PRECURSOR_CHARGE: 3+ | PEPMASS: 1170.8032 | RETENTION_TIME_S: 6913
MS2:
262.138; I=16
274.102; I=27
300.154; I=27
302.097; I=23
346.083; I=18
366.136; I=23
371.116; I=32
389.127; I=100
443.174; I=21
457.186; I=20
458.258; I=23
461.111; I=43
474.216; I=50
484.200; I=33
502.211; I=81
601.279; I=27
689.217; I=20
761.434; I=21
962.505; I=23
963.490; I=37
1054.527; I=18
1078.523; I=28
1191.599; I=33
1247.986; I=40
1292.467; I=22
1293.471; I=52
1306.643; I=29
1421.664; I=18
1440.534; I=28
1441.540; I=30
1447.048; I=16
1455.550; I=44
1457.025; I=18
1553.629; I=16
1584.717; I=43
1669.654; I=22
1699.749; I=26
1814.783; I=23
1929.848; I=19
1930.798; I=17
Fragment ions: 389.127 (b4); 502.211 (b5); 474.216 (a5); 1455.550 (y26++); 461.111 (internal-DDDD); 1584.717 (y13); 1247.986 (y21++); 963.490 (y8); 1191.599 (y10); 484.200 (b5-H2O); 371.116 (b4-H2O); 1306.643 (y11); 1078.523 (y9); 601.279 (b6); 274.102 (b3); 300.154 (internal-ADL); 1699.749 (y14); 302.097 (internal-DAD); 1814.783 (y15); 458.258 (y4); 761.434 (y6); 1421.664 (y12); 262.138 (y2); 1447.048 (y26-NH3++)
Best hit: SDADLVGGGEDGDDYDDDDYDDIDSDRFPVN[Deamidated]K - 99%
Modifications: deamidation on N31 | Elemental formula: C144H204N36O67 | Theoretical neutral mass: 3509.3663 Da | Share of listed intensity explained: 70% | Bonds covered: 16 of 31 | Protein match: Receptor-type tyrosine-protein phosphatase zeta (Ptprz1, Q62656) | Neutral mass: 3509.388 Da | Residues the ladder does not order: S1-A3, G7-D11, G12-D17, S25-D26, R27-F28, P29-V30, N31-K32

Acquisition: Species in the dataset: Macaca mulatta and Rattus norvegicus. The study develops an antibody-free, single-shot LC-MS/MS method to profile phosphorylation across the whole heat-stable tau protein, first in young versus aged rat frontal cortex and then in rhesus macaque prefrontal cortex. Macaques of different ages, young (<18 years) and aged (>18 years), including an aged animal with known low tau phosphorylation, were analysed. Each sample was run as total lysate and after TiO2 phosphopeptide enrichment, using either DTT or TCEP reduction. Proteolytic enzyme: trypsin. Acquisition was done on Q Exactive.